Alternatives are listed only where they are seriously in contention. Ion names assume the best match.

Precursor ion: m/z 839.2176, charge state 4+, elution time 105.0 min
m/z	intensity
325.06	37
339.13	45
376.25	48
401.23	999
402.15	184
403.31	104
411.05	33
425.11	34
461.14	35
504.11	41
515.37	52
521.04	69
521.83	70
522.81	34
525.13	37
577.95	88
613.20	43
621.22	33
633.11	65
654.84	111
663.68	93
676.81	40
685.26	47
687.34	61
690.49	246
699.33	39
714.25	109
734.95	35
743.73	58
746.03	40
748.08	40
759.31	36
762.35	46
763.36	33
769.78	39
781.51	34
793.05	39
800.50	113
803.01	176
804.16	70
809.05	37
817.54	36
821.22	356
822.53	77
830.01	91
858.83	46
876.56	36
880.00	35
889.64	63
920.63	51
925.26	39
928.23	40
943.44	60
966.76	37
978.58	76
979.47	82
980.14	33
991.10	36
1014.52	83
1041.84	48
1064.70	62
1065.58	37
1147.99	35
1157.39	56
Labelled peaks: [(685.26, "y5"), (979.47, "y17++"), (1014.52, "y18++"), (800.50, "b6"), (401.23, "b6++"), (577.95, "b10++"), (515.37, "a3")]
Call: (tmt)-ELAVSALGAIATAAQASLLPYFPAIMEHLR
Probability correct: 0.90
Lower-ranked matches: nothing close
Mods: a TMT 6/10/11-plex tag on the N-terminus | Molecular formula: C151[13C]4H250N37[15N]O42S | Monoisotopic mass: 3352.8420 Da | Mass error: -0.2 ppm | Bond coverage: 5 of 29 | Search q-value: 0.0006 | From protein: Importin-4 (IPO4, Q8TEX9) | Protein's organism: Homo sapiens | Measured neutral mass: 3352.841 Da

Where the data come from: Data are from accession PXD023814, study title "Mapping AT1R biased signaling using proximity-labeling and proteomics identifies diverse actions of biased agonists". The sample is from Homo sapiens. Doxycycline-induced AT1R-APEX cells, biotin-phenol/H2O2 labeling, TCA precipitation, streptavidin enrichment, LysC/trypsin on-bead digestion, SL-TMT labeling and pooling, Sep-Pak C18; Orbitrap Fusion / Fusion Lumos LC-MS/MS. Sample conditions: material: cells (streptavidin-enriched proximity-labeled proteins); genotype: doxycycline-inducible AT1R-APEX overexpression; extract: biotin-streptavidin enrichment; method: TMT multiplexed labeling, Orbitrap. Protease for the digest: trypsin. Frag. method: CID. Fragment tolerance: 0.5 m/z.